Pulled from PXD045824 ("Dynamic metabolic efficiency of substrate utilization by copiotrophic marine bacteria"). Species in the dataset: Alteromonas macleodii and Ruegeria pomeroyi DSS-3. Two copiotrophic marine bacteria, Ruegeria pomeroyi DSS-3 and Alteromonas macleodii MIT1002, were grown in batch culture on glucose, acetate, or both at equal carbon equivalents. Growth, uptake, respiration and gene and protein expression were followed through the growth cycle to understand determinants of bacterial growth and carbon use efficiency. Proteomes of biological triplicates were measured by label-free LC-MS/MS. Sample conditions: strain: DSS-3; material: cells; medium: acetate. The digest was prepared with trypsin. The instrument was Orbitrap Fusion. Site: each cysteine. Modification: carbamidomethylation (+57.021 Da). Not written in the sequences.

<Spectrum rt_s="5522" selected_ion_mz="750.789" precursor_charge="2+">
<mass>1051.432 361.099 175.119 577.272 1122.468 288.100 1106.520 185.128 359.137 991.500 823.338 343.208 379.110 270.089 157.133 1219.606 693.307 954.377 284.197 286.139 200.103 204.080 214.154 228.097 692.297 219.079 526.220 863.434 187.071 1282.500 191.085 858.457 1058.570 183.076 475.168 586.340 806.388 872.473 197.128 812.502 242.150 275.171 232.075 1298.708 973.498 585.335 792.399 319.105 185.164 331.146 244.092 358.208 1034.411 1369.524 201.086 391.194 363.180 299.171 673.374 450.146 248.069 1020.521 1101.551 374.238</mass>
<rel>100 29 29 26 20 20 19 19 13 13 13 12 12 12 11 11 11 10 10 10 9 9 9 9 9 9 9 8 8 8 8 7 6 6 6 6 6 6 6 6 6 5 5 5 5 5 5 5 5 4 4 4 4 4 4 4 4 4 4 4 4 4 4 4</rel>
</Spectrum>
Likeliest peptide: MSCAPMMDWTDR
Chance of being right: 0.99
Modifications: only the fixed ones
Elemental formula: C60H93N17O20S4
Calculated mass: 1499.5666 Da
Matched intensity: 50%
Bond coverage: 10 of 11
Source protein: tRNA-dihydrouridine(20/20a) synthase (dusA, Q5LQV9)
Organism: Ruegeria pomeroyi
Residues the ladder does not order: T10-D11
Annotation:
- y1, 175.119
- y3, 391.194
- y4, 577.272
- y5, 692.297
- y6, 823.338
- y7, 954.377
- y8, 1051.432
- y8++, 526.220
- y9, 1122.468
- y10, 1282.500
- y11, 1369.524
- b2, 219.079
- b3, 379.110
- b4, 450.146
- y8-NH3, 1034.411
- b3-H2O, 361.099
- a2, 191.085
- internal CA-CO, 204.080
- internal CA, 232.075
- internal SC, 248.069
- internal SCA, 319.105
- internal PMMD, 475.168